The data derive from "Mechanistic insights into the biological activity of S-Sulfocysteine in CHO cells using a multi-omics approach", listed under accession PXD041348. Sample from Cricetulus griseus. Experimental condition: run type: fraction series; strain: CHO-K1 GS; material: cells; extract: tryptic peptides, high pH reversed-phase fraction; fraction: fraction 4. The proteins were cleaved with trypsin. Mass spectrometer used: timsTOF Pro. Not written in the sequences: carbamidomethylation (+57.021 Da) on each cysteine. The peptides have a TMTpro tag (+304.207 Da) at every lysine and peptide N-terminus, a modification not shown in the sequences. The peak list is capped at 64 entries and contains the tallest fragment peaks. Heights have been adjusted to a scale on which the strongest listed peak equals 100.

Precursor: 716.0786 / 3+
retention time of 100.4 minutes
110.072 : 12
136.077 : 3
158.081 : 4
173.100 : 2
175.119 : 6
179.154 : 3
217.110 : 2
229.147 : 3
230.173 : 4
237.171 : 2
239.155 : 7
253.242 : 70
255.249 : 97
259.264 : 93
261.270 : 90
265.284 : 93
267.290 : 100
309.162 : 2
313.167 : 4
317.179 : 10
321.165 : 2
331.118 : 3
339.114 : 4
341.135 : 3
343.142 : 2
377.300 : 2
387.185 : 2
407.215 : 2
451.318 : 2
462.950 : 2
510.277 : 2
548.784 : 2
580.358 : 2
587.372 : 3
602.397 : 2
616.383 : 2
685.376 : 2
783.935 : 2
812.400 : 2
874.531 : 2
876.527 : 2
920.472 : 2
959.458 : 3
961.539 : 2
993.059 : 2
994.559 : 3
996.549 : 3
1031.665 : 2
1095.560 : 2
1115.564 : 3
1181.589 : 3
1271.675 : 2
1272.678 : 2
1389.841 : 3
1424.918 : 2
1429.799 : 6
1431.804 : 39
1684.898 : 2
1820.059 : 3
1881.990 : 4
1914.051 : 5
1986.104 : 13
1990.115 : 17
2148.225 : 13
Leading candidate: unassigned
Neutral mass: 2145.214 Da